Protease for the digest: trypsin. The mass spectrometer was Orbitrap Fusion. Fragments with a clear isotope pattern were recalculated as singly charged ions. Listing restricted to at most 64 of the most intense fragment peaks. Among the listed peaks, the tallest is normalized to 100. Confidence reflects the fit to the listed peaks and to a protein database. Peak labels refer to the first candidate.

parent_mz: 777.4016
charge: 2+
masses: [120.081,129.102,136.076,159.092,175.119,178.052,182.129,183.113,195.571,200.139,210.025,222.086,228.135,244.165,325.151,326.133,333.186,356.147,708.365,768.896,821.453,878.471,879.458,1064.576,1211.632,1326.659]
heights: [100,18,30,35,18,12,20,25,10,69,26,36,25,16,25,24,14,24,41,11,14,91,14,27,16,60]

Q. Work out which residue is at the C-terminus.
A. Arginine (R).

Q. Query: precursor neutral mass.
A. 1552.789 Da, the result of (m/z minus 1.00728) times 2.

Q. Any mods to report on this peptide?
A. No, none.

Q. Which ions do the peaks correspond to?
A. 175.12 (y1), 333.19 (y3), 708.37 (y6), 821.45 (y7), 878.47 (y8), 1064.58 (y10), 1211.63 (y11), 1326.66 (y12), 228.14 (b2), 325.15 (b3-H2O), 326.13 (b3-NH3), 200.14 (a2), 768.90 (precursor-NH3++), 120.08 (imm. F)

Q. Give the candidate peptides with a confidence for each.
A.
1) QVDFSVGIFEVGTR (99%)